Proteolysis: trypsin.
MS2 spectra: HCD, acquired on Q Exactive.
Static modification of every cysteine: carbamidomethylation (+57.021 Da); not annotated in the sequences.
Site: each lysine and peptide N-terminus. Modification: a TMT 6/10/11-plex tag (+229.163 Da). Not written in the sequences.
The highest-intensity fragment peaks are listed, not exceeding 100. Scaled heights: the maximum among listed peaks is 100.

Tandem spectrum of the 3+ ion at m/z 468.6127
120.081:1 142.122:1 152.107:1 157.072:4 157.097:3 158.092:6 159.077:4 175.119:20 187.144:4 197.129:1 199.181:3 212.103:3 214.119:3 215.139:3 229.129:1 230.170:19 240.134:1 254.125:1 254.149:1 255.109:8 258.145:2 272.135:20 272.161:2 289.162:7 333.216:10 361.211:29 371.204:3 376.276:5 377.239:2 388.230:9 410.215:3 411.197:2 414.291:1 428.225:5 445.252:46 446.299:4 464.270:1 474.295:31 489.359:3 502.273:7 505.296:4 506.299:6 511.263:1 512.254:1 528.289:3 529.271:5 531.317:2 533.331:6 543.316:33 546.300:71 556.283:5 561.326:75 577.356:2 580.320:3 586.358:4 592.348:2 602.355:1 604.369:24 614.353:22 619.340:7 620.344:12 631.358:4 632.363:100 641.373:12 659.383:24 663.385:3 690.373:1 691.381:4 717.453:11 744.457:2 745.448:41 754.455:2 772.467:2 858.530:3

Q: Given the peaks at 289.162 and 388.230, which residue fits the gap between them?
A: With a residue mass of 99.068, valine (V) matches the gap of 99.068.

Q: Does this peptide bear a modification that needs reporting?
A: No.

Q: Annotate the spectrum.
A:
* 175.119 = y1+
* 289.162 = y2+
* 388.230 = y3+
* 445.252 = y4+
* 546.300 = y5+
* 659.383 = y6+
* 772.467 = y7+
* 361.211 = b1+
* 474.295 = b2+
* 561.326 = b3+
* 632.363 = b4+
* 745.448 = b5+
* 858.530 = b6+
* 158.092 = y1-NH3+
* 272.135 = y2-NH3+
* 371.204 = y3-NH3+
* 428.225 = y4-NH3+
* 528.289 = y5-H2O+
* 529.271 = y5-NH3+
* 641.373 = y6-H2O+
* 754.455 = y7-H2O+
* 543.316 = b3-H2O+
* 614.353 = b4-H2O+
* 333.216 = a1+
* 446.299 = a2+
* 533.331 = a3+
* 604.369 = a4+
* 717.453 = a5+
* 157.097 = int(GV)
* 159.077 = int(SA)
* 187.144 = int(LT-CO)
* 197.129 = int(LT-H2O)
* 214.119 = int(VN)
* 215.139 = int(LT)
* 240.134 = int(TGV-H2O)
* 254.149 = int(LSA-H2O)
* 258.145 = int(TGV)
* 272.161 = int(LSA)
* 230.170 = intact tag

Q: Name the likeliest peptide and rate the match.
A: MLSALLTGVNR
Confidence: almost certain